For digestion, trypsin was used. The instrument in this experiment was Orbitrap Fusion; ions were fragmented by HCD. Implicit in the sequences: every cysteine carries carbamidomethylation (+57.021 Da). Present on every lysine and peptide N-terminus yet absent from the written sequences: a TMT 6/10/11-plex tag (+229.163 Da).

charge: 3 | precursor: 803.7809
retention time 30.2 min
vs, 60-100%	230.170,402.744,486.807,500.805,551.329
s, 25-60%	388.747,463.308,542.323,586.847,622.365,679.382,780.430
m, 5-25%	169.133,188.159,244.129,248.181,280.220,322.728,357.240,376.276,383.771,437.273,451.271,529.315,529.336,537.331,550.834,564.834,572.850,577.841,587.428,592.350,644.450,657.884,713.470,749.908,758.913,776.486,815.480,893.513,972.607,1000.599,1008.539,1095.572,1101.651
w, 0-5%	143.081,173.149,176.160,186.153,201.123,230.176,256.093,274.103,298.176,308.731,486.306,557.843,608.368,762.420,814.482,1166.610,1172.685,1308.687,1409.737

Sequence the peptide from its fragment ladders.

Precursor m/z 803.7809 at 3+ works out to 2408.321 Da neutral mass.

y-ion ladder, read starting at the C-terminus, from H2O plus a proton (19.018):
y1 376.276: +357.258 = K(+229.16)
y2 463.308: +87.032 = S
y3 592.350: +129.042 = E
y4 679.382: +87.032 = S
y5 780.430: +101.048 = T
y6 893.513: +113.083 = L/I
y7 1008.539: +115.026 = D
y8 1095.572: +87.033 = S
y9 1166.610: +71.038 = A
y11 1308.687: +142.077 = tentatively A + A
y12 1409.737: +101.050 = T
Last y ion to MH+: 999.59 = an unresolved gap

b ions: N-terminus first, starting mass one proton (1.007):
b1 587.428: +586.421 = K(+229.16) with the terminal +229.16
b2 644.450: +57.022 = G
b? 1000.599: +356.149 = an unresolved gap
b? 1101.651: +101.052 = T
b? 1172.685: +71.034 = A

Across the two ladders, b 1172.685 to the complement of y 1166.610: 71.04 = A

So far the sequence reads KG[356.149]TAAASDLTSESK, with masses in place of the unread parts. I and L are not distinguished.

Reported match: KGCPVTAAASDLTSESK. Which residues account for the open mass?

C(+57.02)PV weighs 356.152, for the gap of 356.149.
The whole peptide comes to 2408.319 Da, against 2408.321 measured.

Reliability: 99%
Fragment matches:
| m/z | ion |
|---|---|
| 376.28 | y1 |
| 463.31 | y2 |
| 592.35 | y3 |
| 679.38 | y4 |
| 780.43 | y5 |
| 893.51 | y6 |
| 1008.54 | y7 |
| 1095.57 | y8 |
| 1166.61 | y9 |
| 1308.69 | y11 |
| 1409.74 | y12 |
| 587.43 | b1 |
| 644.45 | b2 |
| 322.73 | b2 2+ |
| 402.74 | b3 2+ |
| 451.27 | b4 2+ |
| 1000.60 | b5 |
| 500.81 | b5 2+ |
| 1101.65 | b6 |
| 551.33 | b6 2+ |
| 1172.69 | b7 |
| 586.85 | b7 2+ |
| 622.37 | b8 2+ |
| 657.88 | b9 2+ |
| 758.91 | b11 2+ |
| 762.42 | y5-H2O |
| 542.32 | b6-H2O 2+ |
| 577.84 | b7-H2O 2+ |
| 749.91 | b11-H2O 2+ |
| 776.49 | a3 |
| 972.61 | a5 |
| 143.08 | internal-AA |
| 201.12 | internal-VT |
| 244.13 | internal-TAA |
| 256.09 | internal-ASD-H2O |
| 274.10 | internal-ASD |
| 298.18 | internal-PVT |
| 230.17 | intact tag |